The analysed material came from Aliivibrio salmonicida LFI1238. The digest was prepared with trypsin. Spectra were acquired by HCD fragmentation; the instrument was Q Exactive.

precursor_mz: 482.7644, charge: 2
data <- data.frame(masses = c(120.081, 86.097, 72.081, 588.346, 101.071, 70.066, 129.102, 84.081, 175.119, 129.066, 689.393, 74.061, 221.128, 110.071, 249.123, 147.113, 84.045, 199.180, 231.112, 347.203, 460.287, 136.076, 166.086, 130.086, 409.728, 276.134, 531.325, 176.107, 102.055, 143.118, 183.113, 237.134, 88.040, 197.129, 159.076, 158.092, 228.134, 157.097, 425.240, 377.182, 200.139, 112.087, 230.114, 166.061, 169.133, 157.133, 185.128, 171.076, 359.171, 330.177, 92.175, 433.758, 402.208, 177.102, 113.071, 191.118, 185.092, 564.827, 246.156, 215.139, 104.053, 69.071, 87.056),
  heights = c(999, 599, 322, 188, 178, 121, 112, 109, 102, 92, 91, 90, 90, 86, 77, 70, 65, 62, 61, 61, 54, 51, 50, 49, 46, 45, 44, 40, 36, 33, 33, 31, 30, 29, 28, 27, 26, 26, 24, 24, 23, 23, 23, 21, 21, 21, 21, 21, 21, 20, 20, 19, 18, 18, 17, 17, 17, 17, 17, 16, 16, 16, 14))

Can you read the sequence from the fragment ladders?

The 2+ precursor ion, m/z 482.7644, has neutral mass 963.514 Da.

y series from the C-terminal end, starting value H2O + H+ (19.018):
y1 175.119: +156.101 = R
y2 246.156: +71.037 = A
y3 347.203: +101.047 = T
y4 460.287: +113.084 = L/I
y5 531.325: +71.038 = A
y6 588.346: +57.021 = G
y7 689.393: +101.047 = T
What remains between the final y ion and the whole peptide (MH+)? 275.13 = possibly F + Q, or K + M(+15.99)

The b-ion series, read from the N-terminus, with a start of 1.007 (one proton):
b(n) 129.066: +128.059 = possibly Q, or A + G
b(n) 276.134: +147.068 = F
b(n) 377.182: +101.048 = T

Partial sequence: <128.059>FTGALTAR. Mass does not tell L from I, so L stands for either.

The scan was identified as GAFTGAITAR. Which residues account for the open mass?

- GA: calculated 128.059, observed 128.059
Its calculated mass is 963.514 Da, and the precursor gives 963.514.

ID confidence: 0.99
Annotated peaks: 74.06 immonium T | 86.10 immonium L/I | 101.07 a2 | 112.09 immonium R-NH3 | 120.08 immonium F | 129.07 b2 | 157.13 internal AI-CO | 158.09 y1-NH3 | 159.08 internal TG | 175.12 y1 | 185.13 internal AI | 197.13 internal IT-H2O | 215.14 internal IT | 221.13 internal FT-CO | 230.11 internal TGA | 231.11 internal FT-H2O | 246.16 y2 | 249.12 internal FT | 276.13 b3 | 330.18 y3-NH3 | 347.20 y3 | 359.17 b4-H2O | 377.18 b4 | 409.73 y8-H2O++ | 460.29 y4 | 531.33 y5 | 588.35 y6 | 689.39 y7